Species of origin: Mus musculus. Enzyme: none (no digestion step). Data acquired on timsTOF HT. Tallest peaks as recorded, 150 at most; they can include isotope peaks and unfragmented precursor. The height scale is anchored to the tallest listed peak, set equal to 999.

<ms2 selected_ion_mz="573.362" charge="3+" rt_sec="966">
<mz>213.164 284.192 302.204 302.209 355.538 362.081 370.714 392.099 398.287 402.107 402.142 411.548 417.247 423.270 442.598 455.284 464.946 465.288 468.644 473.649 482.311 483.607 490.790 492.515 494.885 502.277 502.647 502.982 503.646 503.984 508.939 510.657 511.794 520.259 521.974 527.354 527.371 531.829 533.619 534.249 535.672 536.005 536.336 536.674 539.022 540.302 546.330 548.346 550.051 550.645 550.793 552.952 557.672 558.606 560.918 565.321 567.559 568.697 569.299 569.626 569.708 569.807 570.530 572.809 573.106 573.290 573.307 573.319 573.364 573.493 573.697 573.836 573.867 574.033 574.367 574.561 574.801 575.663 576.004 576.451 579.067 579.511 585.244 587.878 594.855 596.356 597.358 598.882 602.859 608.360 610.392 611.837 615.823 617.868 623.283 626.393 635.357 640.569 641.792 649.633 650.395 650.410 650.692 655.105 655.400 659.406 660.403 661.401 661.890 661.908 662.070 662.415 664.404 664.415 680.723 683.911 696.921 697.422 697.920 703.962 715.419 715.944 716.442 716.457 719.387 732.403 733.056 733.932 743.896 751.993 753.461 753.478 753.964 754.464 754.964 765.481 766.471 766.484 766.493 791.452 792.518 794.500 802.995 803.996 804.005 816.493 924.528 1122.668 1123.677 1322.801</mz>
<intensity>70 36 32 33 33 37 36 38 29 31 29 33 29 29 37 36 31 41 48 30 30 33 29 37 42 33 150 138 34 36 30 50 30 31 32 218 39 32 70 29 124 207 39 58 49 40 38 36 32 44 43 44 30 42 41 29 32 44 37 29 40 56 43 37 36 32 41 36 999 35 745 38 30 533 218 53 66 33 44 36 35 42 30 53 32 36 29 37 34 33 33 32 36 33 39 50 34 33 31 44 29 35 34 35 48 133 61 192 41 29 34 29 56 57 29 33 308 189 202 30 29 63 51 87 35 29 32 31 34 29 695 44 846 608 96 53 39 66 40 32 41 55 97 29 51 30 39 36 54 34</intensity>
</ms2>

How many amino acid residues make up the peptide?
It has 16 residues.

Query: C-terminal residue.
G = glycine.

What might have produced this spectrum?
{"IVIAAKTTQKHPKLLG": "99%"}

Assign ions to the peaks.
213.164 → b2
302.209 → y3
464.946 → y13^3
502.647 → y14^3
502.982 → y14^3 M+1
527.354 → y5
573.364 → p^3
573.697 → p^3 M+1
574.033 → p^3 M+2
574.367 → p^3 M+3
596.356 → b11^2
661.401 → y12^2
661.908 → y12^2 M+1
662.415 → y12^2 M+2
664.415 → y6
696.921 → y13^2
697.422 → y13^2 M+1
697.920 → y13^2 M+2
753.461 → y14^2
753.964 → y14^2 M+1
754.464 → y14^2 M+2
754.964 → y14^2 M+3
765.481 → b14^2
792.518 → y7
802.995 → y15^2
1122.668 → y10